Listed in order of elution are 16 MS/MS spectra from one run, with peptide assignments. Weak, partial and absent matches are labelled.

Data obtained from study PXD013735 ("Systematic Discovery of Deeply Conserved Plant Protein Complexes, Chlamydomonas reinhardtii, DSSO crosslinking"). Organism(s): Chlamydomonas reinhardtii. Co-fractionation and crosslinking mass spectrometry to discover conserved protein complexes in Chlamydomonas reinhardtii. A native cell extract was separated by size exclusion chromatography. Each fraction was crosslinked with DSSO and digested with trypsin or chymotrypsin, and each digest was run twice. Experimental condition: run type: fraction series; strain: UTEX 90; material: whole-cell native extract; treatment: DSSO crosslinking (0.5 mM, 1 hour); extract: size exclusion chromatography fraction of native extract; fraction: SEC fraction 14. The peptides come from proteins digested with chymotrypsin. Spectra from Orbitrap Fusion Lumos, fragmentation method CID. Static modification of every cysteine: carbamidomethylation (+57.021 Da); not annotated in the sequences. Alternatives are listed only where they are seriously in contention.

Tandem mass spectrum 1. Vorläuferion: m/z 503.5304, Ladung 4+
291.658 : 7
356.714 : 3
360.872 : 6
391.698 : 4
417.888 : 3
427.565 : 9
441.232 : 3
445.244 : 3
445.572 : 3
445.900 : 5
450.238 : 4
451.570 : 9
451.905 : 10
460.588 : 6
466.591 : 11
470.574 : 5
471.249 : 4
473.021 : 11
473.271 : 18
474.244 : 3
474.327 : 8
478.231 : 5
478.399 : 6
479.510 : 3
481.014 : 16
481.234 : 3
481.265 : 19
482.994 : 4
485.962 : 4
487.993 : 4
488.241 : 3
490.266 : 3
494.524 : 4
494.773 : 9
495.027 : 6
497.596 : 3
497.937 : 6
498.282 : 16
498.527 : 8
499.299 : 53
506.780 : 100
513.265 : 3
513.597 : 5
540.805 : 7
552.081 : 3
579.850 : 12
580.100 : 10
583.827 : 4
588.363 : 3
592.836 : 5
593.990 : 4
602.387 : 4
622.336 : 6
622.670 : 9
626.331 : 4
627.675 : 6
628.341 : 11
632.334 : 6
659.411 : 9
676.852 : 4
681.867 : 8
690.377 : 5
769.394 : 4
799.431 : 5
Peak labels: b10 3+ at 417.888, b11 3+ at 451.570, b11 3+ M+1 at 451.905, b12 3+ at 470.574, y4 at 474.327, b13 3+ at 513.265, b13 3+ M+1 at 513.597, y5 at 602.387, b10 2+ at 626.331, y16 3+ at 628.341, y6 at 659.411, b11 2+ at 676.852, b13 2+ at 769.394
Candidates, best first:
#1 KHLKPKM[Oxidation]ENETGQIKTL | 75%
Observed mass: 2010.092 Da

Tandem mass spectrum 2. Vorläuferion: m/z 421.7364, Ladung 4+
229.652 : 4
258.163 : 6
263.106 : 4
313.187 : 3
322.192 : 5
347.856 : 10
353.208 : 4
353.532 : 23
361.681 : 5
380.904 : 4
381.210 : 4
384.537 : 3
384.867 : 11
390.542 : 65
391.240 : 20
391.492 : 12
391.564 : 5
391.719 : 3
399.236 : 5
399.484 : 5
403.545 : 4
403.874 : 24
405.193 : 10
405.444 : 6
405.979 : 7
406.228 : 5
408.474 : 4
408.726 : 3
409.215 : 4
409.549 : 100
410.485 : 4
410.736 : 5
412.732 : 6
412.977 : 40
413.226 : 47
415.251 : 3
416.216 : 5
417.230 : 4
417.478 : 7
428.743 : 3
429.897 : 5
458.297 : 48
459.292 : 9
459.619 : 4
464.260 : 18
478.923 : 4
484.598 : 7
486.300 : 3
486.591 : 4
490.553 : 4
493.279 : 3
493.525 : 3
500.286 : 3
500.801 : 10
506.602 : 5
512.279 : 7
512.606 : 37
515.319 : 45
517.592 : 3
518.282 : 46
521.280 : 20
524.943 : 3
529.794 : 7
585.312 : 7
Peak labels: y4 2+ at 229.652, y5 2+ at 258.163, y6-H2O 2+ at 313.187, y6 2+ at 322.192, b11 3+ at 347.856, b12 3+ at 390.542, b8-NH3 2+ at 391.719, b13 3+ at 409.549, precursor-H2O 4+ at 417.230, precursor-NH3 4+ at 417.478, b9 2+ at 428.743, y4 at 458.297, b10 2+ at 464.260, b15 3+ at 484.598, b11-H2O 2+ at 512.279, y5 at 515.319, b16 3+ at 518.282, b11 2+ at 521.280, b12 2+ at 585.312
Candidates, best first:
#1 SIRRAGSAGANQGPKTL | 90%
Theoretical neutral mass: 1682.9176 Da
Precursor error: -0.7 ppm
Intensity explained: 51%
Bonds covered: 7 of 16
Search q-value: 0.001
Organism: Chlamydomonas reinhardtii
Observed mass: 1682.916 Da

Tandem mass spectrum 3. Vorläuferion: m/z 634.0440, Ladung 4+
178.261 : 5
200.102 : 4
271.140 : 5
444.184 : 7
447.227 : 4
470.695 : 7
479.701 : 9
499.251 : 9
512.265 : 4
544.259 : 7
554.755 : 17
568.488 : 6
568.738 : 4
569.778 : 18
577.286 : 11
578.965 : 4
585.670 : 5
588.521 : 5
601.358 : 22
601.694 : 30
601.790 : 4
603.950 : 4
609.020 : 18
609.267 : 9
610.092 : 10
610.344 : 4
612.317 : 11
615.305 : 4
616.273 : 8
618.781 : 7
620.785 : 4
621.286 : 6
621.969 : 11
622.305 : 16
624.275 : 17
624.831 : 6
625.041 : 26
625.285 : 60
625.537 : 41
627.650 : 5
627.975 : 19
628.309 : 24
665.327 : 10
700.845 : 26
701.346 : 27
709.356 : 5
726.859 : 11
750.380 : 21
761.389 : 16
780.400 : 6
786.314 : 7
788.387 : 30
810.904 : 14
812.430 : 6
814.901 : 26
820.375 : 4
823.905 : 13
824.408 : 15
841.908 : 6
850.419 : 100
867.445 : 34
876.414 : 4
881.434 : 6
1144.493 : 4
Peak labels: b9 2+ at 444.184, b10-H2O 2+ at 470.695, b10 2+ at 479.701, y13-NH3 2+ at 700.845, y13-NH3 2+ M+1 at 701.346, y13 2+ at 709.356, b8 at 786.314, y15 2+ at 788.387, y16-H2O 2+ at 814.901, y16 2+ at 823.905, y16 2+ M+1 at 824.408
Candidates, best first:
#1 NRDGGDGNTASAPQPKKEAAEGESF | 60%
Observed mass: 2532.147 Da

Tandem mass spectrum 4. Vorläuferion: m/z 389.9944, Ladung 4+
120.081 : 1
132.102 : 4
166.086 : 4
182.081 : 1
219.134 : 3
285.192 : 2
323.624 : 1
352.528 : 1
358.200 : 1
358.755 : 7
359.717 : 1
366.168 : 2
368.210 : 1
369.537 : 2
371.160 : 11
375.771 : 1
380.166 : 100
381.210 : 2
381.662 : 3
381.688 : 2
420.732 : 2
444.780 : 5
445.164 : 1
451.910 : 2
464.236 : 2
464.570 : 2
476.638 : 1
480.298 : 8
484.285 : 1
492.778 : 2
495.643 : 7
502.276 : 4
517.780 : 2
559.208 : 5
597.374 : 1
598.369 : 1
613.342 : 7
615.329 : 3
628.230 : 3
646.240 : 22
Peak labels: b3-H2O 2+ at 120.081, y1 at 132.102, y6 2+ at 358.755, b9 2+ at 420.732, y8 2+ at 444.780, y13 3+ at 476.638, y9 2+ at 480.298, b5 at 484.285, y14 3+ at 495.643, b6 at 597.374
Candidates, best first:
#1 AGKLNLAGDVKKTKL via the M+1 peak | 99%
Theoretical neutral mass: 1554.9457 Da
Intensity explained: 17%
Bonds covered: 7 of 14
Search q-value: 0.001
Organism: Chlamydomonas reinhardtii
Observed mass: 1555.948 Da (M+1 peak)

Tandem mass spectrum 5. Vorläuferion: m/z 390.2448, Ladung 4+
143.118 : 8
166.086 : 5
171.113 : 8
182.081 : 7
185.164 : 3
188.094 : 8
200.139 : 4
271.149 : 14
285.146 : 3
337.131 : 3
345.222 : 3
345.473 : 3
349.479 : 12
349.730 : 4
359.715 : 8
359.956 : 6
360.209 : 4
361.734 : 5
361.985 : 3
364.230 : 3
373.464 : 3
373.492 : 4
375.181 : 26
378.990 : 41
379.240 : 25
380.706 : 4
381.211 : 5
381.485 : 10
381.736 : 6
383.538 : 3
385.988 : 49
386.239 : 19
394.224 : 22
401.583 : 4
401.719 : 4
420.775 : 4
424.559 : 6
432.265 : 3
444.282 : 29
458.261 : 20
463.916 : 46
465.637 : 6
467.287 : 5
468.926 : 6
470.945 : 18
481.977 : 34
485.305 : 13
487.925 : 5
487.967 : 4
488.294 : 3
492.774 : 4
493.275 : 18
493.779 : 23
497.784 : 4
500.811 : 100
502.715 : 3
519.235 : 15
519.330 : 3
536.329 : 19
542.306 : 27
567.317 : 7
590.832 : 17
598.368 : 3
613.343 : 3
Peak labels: y1 at 182.081, a2 at 200.139, y6 2+ at 359.715, y12 4+ at 361.734, y12 4+ M+1 at 361.985, precursor-NH3 4+ at 385.988, precursor-NH3 4+ M+1 at 386.239, y10 3+ at 401.583, b7 2+ at 420.775, y11 3+ at 444.282, y12 3+ at 481.977
Candidates, best first:
#1 NLKRISKPGLRIY | 70%
Observed mass: 1556.950 Da

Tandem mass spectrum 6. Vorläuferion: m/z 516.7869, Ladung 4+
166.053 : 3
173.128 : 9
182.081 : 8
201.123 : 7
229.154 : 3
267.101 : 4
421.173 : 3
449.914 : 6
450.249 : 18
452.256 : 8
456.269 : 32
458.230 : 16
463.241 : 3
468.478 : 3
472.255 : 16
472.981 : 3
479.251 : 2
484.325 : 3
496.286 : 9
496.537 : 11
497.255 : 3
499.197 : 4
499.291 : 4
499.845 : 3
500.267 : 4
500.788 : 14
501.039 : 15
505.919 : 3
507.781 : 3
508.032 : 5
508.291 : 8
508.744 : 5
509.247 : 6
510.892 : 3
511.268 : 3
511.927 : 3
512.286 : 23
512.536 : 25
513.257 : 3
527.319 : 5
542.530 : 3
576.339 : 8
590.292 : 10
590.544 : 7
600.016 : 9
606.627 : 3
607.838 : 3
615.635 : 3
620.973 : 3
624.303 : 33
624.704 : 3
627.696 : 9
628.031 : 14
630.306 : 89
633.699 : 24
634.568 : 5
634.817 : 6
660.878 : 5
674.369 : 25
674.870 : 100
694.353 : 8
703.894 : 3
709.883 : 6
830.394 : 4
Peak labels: no assignments
Candidates, best first: no reliable match
Observed mass: 2063.118 Da

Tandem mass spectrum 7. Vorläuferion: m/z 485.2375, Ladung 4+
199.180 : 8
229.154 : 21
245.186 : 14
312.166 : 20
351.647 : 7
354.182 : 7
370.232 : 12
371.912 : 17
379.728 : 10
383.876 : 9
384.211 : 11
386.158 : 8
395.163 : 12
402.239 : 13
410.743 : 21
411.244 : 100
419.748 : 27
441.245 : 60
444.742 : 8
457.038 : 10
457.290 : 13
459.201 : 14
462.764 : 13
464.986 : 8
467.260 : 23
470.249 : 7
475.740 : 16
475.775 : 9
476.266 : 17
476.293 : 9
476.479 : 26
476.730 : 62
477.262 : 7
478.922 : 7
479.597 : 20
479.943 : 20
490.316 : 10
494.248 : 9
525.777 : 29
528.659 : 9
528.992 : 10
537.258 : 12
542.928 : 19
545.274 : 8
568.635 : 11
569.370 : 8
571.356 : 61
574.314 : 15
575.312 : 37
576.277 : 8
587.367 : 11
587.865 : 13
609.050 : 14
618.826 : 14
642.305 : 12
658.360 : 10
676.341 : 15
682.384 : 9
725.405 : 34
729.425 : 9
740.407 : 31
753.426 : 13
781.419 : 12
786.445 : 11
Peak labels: y3 at 312.166, y6 2+ at 351.647, b6 2+ at 354.182, b10 3+ at 383.876, b10 3+ M+1 at 384.211, y7-H2O 2+ at 386.158, y7 2+ at 395.163, y4 at 459.201, b9 2+ at 525.777, b14 3+ at 542.928, b10 2+ at 575.312, b11 2+ at 618.826, b12 2+ at 676.341
Candidates, best first:
#1 NGREHIPVFVSDQM[Oxidation]VGH | 90%
Theoretical neutral mass: 1936.9214 Da
Precursor error: -0.3 ppm
Intensity explained: 18%
Bonds covered: 7 of 16
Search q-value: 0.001
Organism: Chlamydomonas reinhardtii
Observed mass: 1936.921 Da

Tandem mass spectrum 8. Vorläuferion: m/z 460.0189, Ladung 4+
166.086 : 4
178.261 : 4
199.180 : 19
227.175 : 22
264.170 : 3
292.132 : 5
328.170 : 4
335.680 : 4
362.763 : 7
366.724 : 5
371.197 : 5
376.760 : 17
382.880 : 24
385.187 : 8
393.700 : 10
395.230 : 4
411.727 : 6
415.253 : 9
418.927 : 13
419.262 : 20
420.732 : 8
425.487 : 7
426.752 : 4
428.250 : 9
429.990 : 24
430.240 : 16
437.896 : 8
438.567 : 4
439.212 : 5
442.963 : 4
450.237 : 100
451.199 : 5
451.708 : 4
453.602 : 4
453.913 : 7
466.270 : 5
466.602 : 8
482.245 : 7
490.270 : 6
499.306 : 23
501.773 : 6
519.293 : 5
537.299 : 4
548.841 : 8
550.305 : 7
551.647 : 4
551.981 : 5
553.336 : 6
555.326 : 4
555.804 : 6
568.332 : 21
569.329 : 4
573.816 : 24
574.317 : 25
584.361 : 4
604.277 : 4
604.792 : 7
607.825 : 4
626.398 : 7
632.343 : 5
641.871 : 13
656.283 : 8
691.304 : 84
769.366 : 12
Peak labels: b6 2+ at 335.680, b7 2+ at 371.197, b8-H2O 2+ at 411.727, b8 2+ at 420.732, y13 3+ at 428.250, y10 2+ at 499.306, y11 2+ at 548.841, b5 at 555.326, y12 2+ at 584.361, y13 2+ at 641.871
Candidates, best first:
#1 AREVVDAVGPVVVEAAKK | 50%
Observed mass: 1836.046 Da

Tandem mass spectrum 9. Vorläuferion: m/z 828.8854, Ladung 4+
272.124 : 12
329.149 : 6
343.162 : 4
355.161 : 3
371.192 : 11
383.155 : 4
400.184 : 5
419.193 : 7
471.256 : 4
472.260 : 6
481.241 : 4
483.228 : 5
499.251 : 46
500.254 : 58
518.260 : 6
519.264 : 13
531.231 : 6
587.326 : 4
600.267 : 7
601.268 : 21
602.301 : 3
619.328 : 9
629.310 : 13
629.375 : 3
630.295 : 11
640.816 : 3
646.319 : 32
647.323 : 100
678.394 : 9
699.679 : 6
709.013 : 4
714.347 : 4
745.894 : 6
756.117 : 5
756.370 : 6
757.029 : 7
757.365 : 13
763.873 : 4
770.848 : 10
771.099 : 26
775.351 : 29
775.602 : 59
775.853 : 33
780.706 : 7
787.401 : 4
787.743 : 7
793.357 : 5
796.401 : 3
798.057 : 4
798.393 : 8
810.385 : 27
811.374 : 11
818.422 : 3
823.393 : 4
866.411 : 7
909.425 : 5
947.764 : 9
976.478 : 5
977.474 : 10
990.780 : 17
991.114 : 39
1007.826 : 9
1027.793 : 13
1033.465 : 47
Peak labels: y22 3+ at 699.679, y16 2+ at 714.347, y24 3+ at 757.029, y24 3+ M+1 at 757.365, y17 2+ at 763.873, y32 4+ at 775.351, y32 4+ M+1 at 775.602, y32 4+ M+2 at 775.853, y25 3+ at 780.706, y27 3+ at 823.393, y28 3+ at 866.411, b28 3+ at 909.425, y30 3+ at 947.764, y31 3+ at 990.780, y31 3+ M+1 at 991.114, y32 3+ at 1033.465
Candidates, best first:
#1 TIQEDEEGAAGDGRLEDVTNGAAAARGAAAHAAM[Oxidation] | 45%
Observed mass: 3311.512 Da

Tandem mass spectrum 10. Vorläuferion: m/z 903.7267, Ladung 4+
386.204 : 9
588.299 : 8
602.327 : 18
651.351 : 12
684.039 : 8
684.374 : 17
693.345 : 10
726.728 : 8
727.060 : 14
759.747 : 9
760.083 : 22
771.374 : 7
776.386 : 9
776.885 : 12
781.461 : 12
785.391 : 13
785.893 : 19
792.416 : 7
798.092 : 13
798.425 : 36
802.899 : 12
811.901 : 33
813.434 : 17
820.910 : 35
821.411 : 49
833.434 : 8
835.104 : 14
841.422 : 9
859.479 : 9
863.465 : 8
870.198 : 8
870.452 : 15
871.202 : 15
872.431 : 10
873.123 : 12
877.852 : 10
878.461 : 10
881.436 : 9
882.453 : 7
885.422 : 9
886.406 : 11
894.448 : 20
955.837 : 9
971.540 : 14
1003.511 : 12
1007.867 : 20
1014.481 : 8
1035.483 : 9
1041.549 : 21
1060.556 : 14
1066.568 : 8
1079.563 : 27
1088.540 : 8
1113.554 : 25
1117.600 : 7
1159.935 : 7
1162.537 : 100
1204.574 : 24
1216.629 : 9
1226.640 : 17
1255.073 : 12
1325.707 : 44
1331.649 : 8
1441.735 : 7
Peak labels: no assignments
Candidates, best first: unidentified
Observed mass: 3610.878 Da

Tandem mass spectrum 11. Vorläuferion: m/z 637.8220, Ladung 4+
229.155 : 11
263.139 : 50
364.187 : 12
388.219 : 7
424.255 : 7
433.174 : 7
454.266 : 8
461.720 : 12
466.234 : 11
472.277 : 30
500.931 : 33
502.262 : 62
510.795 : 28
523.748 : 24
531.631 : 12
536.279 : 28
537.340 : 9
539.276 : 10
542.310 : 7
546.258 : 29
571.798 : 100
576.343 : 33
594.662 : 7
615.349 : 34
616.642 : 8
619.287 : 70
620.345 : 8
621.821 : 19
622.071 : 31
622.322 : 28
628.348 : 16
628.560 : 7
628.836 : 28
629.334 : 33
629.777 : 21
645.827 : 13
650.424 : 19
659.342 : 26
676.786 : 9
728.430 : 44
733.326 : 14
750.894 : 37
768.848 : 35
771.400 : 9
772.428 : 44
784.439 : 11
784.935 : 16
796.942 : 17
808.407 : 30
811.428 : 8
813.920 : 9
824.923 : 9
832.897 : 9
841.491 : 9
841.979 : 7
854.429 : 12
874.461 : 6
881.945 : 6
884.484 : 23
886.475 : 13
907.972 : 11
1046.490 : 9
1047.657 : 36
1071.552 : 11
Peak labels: y7 2+ at 461.720, b10 2+ at 542.310, precursor-CH4SO 4+ at 621.821, precursor-CH4SO 4+ M+1 at 622.071, precursor-CH4SO 4+ M+2 at 622.322, y11 2+ at 676.786, y12 2+ at 733.326, y13 2+ at 768.848, b7 at 771.400, b15 2+ at 813.920, y14 2+ at 832.897, b8 at 884.484
Candidates, best first:
#1 RDDIVTAIKALEEGDCNLGRRM[Oxidation] | 90%
Theoretical neutral mass: 2547.2534 Da
Precursor error: +2.2 ppm
Intensity explained: 15%
Bonds covered: 6 of 21
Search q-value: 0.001
Organism: Chlamydomonas reinhardtii
Observed mass: 2547.259 Da

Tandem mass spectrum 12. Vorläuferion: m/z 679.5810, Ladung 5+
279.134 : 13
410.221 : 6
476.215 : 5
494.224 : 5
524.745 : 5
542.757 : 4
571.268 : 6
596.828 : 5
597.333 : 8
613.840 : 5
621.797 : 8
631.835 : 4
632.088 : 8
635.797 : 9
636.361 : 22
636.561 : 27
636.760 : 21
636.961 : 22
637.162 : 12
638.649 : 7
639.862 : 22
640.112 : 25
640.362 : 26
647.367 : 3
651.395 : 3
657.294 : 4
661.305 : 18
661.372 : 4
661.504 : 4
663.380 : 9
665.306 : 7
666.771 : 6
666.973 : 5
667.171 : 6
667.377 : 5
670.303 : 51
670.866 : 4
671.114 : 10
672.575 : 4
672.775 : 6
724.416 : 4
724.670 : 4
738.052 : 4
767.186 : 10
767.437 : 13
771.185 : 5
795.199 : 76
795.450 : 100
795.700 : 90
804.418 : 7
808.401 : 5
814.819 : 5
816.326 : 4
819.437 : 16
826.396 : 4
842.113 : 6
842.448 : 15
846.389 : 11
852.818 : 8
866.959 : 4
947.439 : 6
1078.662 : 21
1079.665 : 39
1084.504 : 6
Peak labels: y8 2+ at 410.221, y32 5+ at 636.361, y32 5+ M+1 at 636.561, y32 5+ M+2 at 636.760, y32 5+ M+3 at 636.961, b16-H2O 2+ at 795.450, y8 at 819.437
Candidates, best first:
#1 NTPADVIGVRGSDVIIVGRGVIKAADPAAAAKQY via the M+1 peak | 40%
Observed mass: 3392.869 Da (M+1 peak)

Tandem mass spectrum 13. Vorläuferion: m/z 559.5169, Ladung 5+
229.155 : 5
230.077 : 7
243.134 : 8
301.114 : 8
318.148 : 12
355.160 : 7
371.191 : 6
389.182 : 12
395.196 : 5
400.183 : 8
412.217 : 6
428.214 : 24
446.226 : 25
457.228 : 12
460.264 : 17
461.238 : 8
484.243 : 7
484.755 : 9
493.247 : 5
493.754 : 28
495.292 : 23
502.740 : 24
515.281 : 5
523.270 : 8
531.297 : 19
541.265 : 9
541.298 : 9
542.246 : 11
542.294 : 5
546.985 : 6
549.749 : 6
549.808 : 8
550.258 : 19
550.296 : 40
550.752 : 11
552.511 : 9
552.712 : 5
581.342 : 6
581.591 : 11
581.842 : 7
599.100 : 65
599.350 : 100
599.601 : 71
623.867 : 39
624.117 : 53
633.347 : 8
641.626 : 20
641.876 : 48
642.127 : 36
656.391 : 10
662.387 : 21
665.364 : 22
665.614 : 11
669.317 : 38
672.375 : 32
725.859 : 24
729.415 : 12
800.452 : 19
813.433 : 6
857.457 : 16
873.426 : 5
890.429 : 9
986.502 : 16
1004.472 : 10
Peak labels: no assignments
Candidates, best first: unassigned
Observed mass: 2792.548 Da

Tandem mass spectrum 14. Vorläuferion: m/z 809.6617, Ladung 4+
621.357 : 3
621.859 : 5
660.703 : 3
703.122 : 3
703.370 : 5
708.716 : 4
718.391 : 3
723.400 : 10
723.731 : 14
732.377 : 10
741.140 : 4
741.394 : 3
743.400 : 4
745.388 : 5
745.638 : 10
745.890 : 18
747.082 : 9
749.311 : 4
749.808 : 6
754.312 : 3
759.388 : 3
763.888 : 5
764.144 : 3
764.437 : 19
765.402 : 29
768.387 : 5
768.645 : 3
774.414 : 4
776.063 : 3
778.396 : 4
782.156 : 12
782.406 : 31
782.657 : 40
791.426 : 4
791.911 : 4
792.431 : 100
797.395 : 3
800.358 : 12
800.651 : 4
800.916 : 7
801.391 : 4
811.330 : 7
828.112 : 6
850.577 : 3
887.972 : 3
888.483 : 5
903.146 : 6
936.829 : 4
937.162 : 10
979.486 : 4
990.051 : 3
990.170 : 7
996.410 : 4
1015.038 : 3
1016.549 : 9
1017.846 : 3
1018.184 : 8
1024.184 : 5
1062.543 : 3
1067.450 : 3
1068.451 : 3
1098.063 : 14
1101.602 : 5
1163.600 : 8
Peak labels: b21 3+ at 723.400, b21 3+ M+1 at 723.731, b22 3+ at 747.082, y6 at 754.312, y7 at 811.330, b17 2+ at 888.483, b27 3+ at 903.146, b28 3+ at 936.829, b28 3+ M+1 at 937.162, b29 3+ at 990.170, y9 at 996.410, y10 at 1067.450, y10 M+1 at 1068.451
Candidates, best first:
#1 RLDPATPLGQEAKAVLDAHIAAGQGPETCTF via the M+1 peak | 75%
Observed mass: 3234.618 Da (M+1 peak)

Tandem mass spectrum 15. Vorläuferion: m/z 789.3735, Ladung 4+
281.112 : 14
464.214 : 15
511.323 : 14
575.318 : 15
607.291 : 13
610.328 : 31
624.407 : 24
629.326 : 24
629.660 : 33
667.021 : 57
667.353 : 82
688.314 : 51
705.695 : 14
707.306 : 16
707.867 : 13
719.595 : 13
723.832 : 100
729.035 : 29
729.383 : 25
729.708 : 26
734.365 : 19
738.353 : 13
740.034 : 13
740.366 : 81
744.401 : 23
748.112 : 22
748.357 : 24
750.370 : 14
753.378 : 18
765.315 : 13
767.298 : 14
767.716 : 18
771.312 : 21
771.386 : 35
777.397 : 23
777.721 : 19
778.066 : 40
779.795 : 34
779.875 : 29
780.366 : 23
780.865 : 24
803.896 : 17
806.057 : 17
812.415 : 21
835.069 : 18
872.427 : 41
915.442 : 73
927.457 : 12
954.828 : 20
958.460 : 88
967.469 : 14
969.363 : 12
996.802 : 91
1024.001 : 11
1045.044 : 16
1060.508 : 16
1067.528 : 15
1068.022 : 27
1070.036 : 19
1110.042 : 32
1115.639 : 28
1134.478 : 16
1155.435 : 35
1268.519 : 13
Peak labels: y2 at 281.112, b17 3+ at 629.326, b17 3+ M+1 at 629.660, b18 3+ at 667.021, b18 3+ M+1 at 667.353, b13 2+ at 707.867, b20 3+ at 729.035, b24 3+ at 872.427, b25 3+ at 915.442, b26 3+ at 958.460, y8 at 969.363, b27 3+ at 996.802, y10 at 1155.435, y11 at 1268.519
Candidates, best first:
#1 KDVPSLEKM[Oxidation]AGEIKDEVIDADDSLEEDF via the M+1 peak | 80%
Observed mass: 3153.465 Da (M+1 peak)

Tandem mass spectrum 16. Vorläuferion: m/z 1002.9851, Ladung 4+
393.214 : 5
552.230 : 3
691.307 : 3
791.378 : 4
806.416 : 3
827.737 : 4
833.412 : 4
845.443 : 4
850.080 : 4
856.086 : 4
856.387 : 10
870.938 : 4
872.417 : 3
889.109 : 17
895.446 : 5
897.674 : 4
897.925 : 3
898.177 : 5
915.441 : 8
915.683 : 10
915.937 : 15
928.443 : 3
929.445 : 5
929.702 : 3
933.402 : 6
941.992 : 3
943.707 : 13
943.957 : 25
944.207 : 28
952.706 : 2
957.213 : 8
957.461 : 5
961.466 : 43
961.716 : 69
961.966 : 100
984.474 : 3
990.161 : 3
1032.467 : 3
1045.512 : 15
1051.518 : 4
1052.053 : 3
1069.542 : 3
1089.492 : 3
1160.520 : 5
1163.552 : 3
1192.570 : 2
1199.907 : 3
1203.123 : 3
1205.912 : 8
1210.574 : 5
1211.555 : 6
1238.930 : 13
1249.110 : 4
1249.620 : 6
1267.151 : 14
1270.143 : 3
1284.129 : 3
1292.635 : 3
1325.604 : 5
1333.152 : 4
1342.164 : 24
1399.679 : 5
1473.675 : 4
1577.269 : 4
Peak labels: y4 at 393.214, y8 at 856.387, b22 2+ at 1069.542, y12-H2O at 1192.570, y12 at 1210.574, b25 2+ at 1249.110, b25 2+ M+1 at 1249.620, b26-NH3 2+ at 1284.129, b26 2+ at 1292.635, y13 at 1325.604, b27-H2O 2+ at 1333.152, b27 2+ at 1342.164, b28 2+ at 1399.679
Candidates, best first:
#1 ALPGGFVDAGEGLDVAAARELQEETSVDPASVSM[Oxidation]TQVGAF via the M+1 peak | 60%
Observed mass: 4007.911 Da (M+1 peak)